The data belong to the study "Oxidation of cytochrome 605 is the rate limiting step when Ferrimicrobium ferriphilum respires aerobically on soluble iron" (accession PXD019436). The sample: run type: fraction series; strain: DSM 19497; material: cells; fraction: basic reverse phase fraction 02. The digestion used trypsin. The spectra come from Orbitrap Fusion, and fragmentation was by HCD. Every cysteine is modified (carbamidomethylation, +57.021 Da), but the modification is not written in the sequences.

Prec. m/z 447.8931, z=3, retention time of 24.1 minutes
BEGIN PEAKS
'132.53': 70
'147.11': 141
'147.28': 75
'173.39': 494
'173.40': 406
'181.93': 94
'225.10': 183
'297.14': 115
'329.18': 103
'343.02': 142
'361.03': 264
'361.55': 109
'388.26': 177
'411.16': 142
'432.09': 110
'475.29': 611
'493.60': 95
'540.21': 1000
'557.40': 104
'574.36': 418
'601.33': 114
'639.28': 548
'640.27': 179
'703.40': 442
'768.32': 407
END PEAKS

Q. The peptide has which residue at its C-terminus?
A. Residue: lysine (K).

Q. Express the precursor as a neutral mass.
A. With 1.00728 as the proton mass, (m/z − 1.00728) × 3 = 1340.657 Da.

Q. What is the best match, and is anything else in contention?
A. SHADEVEVSAAVK
P(correct): 99%

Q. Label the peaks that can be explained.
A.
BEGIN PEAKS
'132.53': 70 ?
'147.11': 141 y1
'147.28': 75 ?
'173.39': 494 ?
'173.40': 406 ?
'181.93': 94 ?
'225.10': 183 b2
'297.14': 115 ?
'329.18': 103 VSAA internal
'343.02': 142 ?
'361.03': 264 ?
'361.55': 109 ?
'388.26': 177 y4
'411.16': 142 b4
'432.09': 110 ?
'475.29': 611 y5
'493.60': 95 ?
'540.21': 1000 b5
'557.40': 104 ?
'574.36': 418 y6
'601.33': 114 ?
'639.28': 548 b6
'640.27': 179 ?
'703.40': 442 y7
'768.32': 407 b7
END PEAKS

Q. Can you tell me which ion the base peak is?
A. m/z 540.21 corresponds to b5, i.e. the first 5 residues (SHADE), charge 1+.

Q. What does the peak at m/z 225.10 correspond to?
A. At m/z 225.10 the ion is b2, which denotes the first 2 residues (SH), charge 1+.